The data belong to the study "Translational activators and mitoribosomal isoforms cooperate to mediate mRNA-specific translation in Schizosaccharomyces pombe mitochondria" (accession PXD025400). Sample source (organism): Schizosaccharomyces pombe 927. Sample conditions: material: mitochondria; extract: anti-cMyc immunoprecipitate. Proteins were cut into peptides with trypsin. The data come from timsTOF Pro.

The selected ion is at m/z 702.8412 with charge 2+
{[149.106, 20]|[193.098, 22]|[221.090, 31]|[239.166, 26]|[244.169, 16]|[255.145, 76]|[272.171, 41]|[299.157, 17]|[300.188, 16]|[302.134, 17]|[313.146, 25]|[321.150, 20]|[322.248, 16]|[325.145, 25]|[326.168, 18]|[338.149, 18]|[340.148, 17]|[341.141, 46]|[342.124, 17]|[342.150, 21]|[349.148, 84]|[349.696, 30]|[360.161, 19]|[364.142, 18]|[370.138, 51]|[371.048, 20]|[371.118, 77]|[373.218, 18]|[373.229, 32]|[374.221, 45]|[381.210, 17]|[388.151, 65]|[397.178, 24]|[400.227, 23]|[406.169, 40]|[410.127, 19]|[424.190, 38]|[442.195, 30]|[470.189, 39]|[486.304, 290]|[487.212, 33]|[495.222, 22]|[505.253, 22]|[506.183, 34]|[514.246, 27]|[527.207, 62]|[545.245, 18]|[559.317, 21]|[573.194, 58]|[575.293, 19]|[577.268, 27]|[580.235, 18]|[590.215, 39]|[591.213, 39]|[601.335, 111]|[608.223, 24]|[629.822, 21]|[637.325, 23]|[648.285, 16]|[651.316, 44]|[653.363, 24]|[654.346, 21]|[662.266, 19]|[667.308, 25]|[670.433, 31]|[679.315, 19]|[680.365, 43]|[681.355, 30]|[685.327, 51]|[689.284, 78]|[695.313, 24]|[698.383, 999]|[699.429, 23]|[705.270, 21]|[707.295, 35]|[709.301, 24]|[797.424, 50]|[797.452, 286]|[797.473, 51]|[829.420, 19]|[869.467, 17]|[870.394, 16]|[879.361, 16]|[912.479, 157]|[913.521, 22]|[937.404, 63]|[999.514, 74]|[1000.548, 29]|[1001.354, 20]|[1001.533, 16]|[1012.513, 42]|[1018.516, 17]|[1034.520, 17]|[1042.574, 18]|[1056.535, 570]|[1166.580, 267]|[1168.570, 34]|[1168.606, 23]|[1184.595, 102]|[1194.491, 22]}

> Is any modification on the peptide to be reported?
No modifications to list.

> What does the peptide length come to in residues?
Length: 13 residues.

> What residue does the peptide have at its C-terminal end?
Arginine (R).

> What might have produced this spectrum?
* GYQGSDVPDLTPR	0.99

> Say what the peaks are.
193.098 a2; 221.090 b2; 255.145 y2-NH3; 272.171 y2; 302.134 SDV internal; 321.150 a3; 349.148 b3; 349.696 y6++; 373.218 y3; 406.169 b4; 486.304 y4; 580.235 a6; 590.215 b6-H2O; 591.213 b6-NH3; 601.335 y5; 608.223 b6; 680.365 y6-H2O; 681.355 y6-NH3; 689.284 b7-H2O; 698.383 y6; 707.295 b7; 797.452 y7; 912.479 y8; 999.514 y9; 1056.535 y10; 1166.580 y11-H2O; 1184.595 y11

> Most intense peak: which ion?
The peak at m/z 698.383 is y6: the last 6 residues (PDLTPR), charge 1+.

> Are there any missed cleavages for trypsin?
There are none.